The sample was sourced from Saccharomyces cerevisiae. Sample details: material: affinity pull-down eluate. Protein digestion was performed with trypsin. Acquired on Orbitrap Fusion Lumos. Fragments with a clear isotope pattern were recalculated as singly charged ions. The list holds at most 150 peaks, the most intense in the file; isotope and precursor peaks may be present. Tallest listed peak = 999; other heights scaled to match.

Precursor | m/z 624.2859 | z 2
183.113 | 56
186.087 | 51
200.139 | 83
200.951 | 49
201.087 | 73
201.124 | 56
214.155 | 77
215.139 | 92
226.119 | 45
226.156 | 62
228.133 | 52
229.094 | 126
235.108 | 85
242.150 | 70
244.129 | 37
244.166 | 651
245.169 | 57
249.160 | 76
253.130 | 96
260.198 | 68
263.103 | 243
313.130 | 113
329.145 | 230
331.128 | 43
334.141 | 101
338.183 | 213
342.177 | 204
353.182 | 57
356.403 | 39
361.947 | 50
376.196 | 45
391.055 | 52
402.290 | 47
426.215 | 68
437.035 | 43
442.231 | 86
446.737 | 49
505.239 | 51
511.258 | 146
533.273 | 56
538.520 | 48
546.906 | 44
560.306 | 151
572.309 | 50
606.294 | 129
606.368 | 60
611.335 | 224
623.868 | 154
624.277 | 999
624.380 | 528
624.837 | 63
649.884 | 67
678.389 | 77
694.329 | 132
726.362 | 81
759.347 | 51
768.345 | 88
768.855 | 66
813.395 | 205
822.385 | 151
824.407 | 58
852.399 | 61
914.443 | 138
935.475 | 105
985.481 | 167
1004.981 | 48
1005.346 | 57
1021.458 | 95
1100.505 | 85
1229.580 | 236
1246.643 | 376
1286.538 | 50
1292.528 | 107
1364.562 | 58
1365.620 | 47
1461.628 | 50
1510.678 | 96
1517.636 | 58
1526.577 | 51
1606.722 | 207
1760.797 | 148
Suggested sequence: FDATSDPVMHK
Probability: 90%
Mods: none
Chemical formula: C54H82N14O18S
Theoretical neutral mass: 1246.5652 Da
Error: -6.4 ppm
Matched intensity: 14%
Cleavages seen: 6 of 10
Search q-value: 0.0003
Protein match: 26S proteasome regulatory subunit RPN1 (RPN1, P38764)
Residues: 298-308
Measured neutral mass: 1246.557 Da
Peaks accounted for: 611.34 y5, 726.36 y6, 813.40 y7, 914.44 y8, 985.48 y9, 1100.51 y10, 263.10 b2, 334.14 b3, 235.11 a2